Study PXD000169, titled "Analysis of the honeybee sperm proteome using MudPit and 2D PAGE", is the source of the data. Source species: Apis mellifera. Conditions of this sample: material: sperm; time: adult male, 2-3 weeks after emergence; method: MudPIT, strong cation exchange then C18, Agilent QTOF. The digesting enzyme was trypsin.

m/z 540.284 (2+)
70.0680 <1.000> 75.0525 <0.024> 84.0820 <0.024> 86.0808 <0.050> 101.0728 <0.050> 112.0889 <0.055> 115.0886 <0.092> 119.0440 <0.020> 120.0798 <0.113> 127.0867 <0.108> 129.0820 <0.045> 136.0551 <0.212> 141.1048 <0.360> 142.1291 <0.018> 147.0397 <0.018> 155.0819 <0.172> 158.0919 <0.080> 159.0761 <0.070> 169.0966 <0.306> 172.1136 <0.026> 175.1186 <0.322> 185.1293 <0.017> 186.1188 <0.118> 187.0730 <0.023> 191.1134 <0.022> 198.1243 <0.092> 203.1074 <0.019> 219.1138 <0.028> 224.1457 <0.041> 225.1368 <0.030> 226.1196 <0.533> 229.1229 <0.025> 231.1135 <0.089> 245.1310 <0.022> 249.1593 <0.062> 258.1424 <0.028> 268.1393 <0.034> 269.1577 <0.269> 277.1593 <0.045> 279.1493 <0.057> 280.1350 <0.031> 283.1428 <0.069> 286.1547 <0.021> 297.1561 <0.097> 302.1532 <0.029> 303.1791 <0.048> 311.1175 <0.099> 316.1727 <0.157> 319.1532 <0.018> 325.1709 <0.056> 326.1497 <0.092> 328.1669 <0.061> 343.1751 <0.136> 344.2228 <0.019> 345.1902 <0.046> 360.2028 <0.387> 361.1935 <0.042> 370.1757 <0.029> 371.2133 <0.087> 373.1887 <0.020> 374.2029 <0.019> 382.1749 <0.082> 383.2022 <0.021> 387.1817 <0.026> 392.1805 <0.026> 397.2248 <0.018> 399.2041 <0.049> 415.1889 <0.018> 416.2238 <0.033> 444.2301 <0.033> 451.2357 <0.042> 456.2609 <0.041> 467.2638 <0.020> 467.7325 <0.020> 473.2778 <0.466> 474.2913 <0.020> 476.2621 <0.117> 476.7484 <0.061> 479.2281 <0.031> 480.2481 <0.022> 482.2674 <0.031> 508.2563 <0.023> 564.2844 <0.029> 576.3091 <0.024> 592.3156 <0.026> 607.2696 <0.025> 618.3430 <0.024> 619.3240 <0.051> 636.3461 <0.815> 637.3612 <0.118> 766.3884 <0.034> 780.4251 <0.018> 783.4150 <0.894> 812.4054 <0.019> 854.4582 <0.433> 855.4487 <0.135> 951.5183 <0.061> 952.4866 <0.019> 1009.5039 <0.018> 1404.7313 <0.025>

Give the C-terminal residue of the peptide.
Arginine, symbol R.

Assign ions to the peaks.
{"P immonium": 70.0680, "a2": 101.0728, "R-NH3 immonium": 112.0889, "F immonium": 120.0798, "internal GP-CO": 127.0867, "internal PA-CO": 141.1048, "internal GP": 155.0819, "y1-NH3": 158.0919, "internal PA": 169.0966, "y1": 175.1186, "a3": 198.1243, "internal AF": 219.1138, "b3": 226.1196, "internal YI-CO": 249.1593, "a4": 269.1577, "internal YI": 277.1593, "b4-H2O": 279.1493, "y2-NH3": 286.1547, "b4": 297.1561, "y2": 303.1791, "internal PAF": 316.1727, "y3-NH3": 343.1751, "y3": 360.2028, "internal GPAF": 373.1887, "internal AFY": 382.1749, "b5": 444.2301, "y4-NH3": 456.2609, "y8-NH3++": 467.7325, "y4": 473.2778, "y8++": 476.2621, "internal PAFY": 479.2281, "internal PAFYI": 592.3156, "b6": 607.2696, "y5-NH3": 619.3240, "y5": 636.3461, "y6-NH3": 766.3884, "y6": 783.4150, "y7": 854.4582, "y7 isotope": 855.4487, "y8": 951.5183}

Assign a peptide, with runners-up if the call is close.
- AGPAFYIGQR - 0.99